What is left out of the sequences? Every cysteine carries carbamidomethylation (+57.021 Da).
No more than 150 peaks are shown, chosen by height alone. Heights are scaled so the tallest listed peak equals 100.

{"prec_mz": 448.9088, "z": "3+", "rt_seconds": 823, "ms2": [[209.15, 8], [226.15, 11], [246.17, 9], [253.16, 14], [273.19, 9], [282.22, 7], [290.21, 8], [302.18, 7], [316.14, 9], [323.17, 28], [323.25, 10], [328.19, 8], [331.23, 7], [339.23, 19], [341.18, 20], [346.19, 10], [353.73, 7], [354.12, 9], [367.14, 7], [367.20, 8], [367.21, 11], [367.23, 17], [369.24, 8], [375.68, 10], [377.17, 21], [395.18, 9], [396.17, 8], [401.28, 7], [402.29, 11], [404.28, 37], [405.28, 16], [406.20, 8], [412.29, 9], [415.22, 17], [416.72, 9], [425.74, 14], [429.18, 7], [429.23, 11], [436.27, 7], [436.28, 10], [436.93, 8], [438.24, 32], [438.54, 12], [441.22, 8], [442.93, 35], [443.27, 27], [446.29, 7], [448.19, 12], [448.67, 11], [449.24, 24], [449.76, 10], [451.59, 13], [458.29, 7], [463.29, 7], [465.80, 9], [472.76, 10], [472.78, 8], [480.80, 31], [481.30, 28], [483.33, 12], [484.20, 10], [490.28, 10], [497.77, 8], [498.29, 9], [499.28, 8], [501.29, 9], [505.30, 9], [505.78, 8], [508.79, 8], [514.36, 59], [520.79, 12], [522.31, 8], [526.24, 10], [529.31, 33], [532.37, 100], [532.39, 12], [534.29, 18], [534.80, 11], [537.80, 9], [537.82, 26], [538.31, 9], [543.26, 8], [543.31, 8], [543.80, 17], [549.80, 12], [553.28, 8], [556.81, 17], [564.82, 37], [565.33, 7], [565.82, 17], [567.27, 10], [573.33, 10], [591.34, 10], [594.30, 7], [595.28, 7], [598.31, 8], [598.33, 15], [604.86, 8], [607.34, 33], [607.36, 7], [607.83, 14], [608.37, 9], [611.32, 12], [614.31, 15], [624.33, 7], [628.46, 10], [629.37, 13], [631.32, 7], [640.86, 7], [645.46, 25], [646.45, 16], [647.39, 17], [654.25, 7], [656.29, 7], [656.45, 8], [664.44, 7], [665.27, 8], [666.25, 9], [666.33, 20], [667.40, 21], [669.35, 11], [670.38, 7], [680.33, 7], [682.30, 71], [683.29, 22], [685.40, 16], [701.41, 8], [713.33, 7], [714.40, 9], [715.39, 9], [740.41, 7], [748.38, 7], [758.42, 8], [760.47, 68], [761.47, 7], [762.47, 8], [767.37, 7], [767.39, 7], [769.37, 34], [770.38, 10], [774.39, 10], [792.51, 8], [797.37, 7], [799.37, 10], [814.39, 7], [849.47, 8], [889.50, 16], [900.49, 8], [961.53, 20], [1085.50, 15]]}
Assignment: QAANAEDIKSGKL
Chance of being right: 99%
Modifications: none
Calculated mass: 1343.7045 Da
Precursor mass error: +0.1 ppm
Explained intensity: 23%
Cleavages seen: 10 of 12
From protein: Nucleobindin-1 (NUCB1, Q02818)
Residues: 73-85
Measured neutral mass: 1343.705 Da
Order taken from the database: Q1-A2, S10-G11
Peak annotations: 253.16 b3-18, 323.25 y6^2, 367.23 b4-18, 404.28 y4, 438.24 b5-18, 442.93 precursor-18^3, 480.80 y9^2, 532.37 y5, 537.82 y10^2, 543.31 b11^2, 573.33 y11^2, 607.34 b12^2, 645.46 y6, 760.47 y7, 761.47 y7 M+1, 889.50 y8, 1085.50 b11

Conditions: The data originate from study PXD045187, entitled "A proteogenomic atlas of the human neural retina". The origin of the sample is Homo sapiens. Protease used: chymotrypsin. Recorded on timsTOF Pro 2. Fragments were measured at unit resolution, so match them within 0.5 m/z.